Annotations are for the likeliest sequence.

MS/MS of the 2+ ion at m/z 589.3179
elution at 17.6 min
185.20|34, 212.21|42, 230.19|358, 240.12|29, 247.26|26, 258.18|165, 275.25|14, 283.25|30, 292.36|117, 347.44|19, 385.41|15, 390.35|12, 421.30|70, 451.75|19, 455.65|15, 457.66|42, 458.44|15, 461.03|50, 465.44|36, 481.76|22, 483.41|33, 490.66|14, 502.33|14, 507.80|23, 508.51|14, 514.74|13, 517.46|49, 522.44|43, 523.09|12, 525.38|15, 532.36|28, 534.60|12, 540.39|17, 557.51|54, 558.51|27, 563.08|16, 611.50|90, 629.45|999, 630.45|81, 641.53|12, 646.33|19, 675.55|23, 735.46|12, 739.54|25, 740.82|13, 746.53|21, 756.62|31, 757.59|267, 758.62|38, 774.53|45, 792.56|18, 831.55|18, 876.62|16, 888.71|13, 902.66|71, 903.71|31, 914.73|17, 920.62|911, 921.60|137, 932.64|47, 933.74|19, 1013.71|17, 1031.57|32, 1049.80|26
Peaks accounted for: {"y6": 629.45, "y7": 757.59, "y8": 920.62, "y8^2": 461.03, "y9^2": 517.46, "b2": 258.18, "b3": 421.30, "b7": 831.55, "b8": 932.64, "b9": 1031.57, "y6-H2O": 611.50, "y7-H2O": 739.54, "y8-H2O": 902.66, "b2-H2O": 240.12, "a2": 230.19, "a6": 675.55, "y6 isotope": 630.45, "y7 isotope": 758.62, "y8-H2O isotope": 903.71, "y8 isotope": 921.60, "b8 isotope": 933.74}
Suggested sequence: [Carbamidomethyl]-SIYKPGQTVK (confidence 0.75)
Measured neutral mass: 1176.621 Da

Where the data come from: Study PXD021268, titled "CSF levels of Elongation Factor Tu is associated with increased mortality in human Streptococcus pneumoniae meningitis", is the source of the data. The sample analysed here came from Homo sapiens. Sample conditions: material: cerebrospinal fluid; clinical group: pneumococcal meningitis; time: hospital admission, before antibiotics. The sample was digested using trypsin. How were the spectra acquired? On LTQ Orbitrap, using CID. MS2 resolution: low (0.5 m/z tolerance).